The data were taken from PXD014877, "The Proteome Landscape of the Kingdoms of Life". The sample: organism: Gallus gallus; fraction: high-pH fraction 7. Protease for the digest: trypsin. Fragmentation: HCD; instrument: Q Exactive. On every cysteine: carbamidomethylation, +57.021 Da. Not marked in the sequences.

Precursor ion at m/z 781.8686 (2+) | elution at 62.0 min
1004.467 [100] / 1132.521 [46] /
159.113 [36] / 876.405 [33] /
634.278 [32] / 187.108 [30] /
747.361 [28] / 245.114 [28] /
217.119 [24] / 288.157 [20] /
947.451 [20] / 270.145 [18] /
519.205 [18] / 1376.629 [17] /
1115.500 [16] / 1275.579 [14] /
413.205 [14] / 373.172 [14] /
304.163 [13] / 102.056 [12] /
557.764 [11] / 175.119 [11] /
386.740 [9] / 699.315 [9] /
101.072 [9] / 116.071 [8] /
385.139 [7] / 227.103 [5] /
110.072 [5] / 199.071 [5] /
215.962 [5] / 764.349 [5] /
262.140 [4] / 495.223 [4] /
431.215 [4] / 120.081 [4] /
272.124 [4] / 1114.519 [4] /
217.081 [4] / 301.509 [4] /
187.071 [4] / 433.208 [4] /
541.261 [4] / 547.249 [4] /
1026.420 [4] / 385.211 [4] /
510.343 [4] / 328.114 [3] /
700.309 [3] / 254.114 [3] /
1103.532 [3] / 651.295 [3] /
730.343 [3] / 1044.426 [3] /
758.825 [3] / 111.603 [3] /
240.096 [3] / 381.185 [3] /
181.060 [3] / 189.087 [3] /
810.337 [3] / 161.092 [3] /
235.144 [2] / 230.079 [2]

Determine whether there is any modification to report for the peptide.
Yes, it carries methylation on E4.

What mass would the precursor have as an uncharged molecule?
A neutral mass of 1561.723 Da follows from (m/z − 1.00728) × 2.

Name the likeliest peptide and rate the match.
SVTE[Methyl]QGAELSNEER
P(correct): 0.90
Other possibilities: none

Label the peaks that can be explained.
immonium Q (101.072), immonium E (102.056), a2 (159.113), y1 (175.119), b2 (187.108), int TE[Methyl]-28 (217.119), int TE[Methyl]-18 (227.103), int TE[Methyl] (245.114), int E[Methyl]Q-18 (254.114), b3-18 (270.145), int E[Methyl]Q (272.124), b3 (288.157), y2 (304.163), int TE[Methyl]Q (373.172), b4-18 (413.205), b4 (431.215), y3 (433.208), b5-18 (541.261), y4 (547.249), y10-18^2+ (557.764), y5 (634.278), y6-17 (730.343), y6 (747.361), y7 (876.405), y8 (947.451), y9 (1004.467), y10-18 (1114.519), y10-17 (1115.500), y10 (1132.521), y11 (1275.579), y12 (1376.629)

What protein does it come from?
14-3-3 protein zeta (YWHAZ, Q5ZKC9, Gallus gallus), residues 28 to 41; the same sequence is also encoded elsewhere (other genes: 10).